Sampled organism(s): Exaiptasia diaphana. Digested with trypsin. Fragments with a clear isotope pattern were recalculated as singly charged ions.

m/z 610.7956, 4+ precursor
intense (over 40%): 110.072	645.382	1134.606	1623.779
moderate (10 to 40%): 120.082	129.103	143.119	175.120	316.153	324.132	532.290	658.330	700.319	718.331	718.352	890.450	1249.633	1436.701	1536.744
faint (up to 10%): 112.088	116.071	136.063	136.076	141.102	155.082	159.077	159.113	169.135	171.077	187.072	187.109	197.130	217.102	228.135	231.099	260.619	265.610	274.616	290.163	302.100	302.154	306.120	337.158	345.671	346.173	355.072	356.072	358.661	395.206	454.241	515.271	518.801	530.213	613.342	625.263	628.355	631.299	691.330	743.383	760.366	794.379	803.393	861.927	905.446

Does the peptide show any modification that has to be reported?
No, none to report.

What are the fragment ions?
175.12 -> y1, 645.38 -> y5, 454.24 -> y7^2, 1134.61 -> y10, 1249.63 -> y11, 718.35 -> y13^2, 1536.74 -> y14, 1623.78 -> y15, 861.93 -> y16^2, 905.45 -> y17^2, 631.30 -> b6, 316.15 -> b6^2, 718.33 -> b7, 515.27 -> y4-NH3, 628.36 -> y5-NH3, 743.38 -> y6-NH3, 890.45 -> y7-NH3, 760.37 -> y14-NH3^2, 803.39 -> y15-H2O^2, 290.16 -> b3-H2O, 700.32 -> b7-H2O, 143.12 -> a2, 159.08 -> internal TG, 159.11 -> internal SV-CO, 187.07 -> internal GE, 187.11 -> internal SV, 228.14 -> internal AGV, 302.10 -> internal GED, 306.12 -> internal HGE-H2O, 324.13 -> internal HGE, 110.07 -> H immonium, 112.09 -> R-NH3 immonium, 120.08 -> F immonium

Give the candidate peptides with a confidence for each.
{"GIHGEHSVSTGEDAGVFDISNRR": "firm, 99%"}

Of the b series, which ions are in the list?
b6 and b7.

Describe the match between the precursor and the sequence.
Error +0.2 ppm vs. calculated m/z 610.7955.

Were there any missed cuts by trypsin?
1, on the C-terminal side of R22.

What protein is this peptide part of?
Arginine kinase (A0A913Y1U4), residues 371 to 393; it is shared, with other genes numbering 1.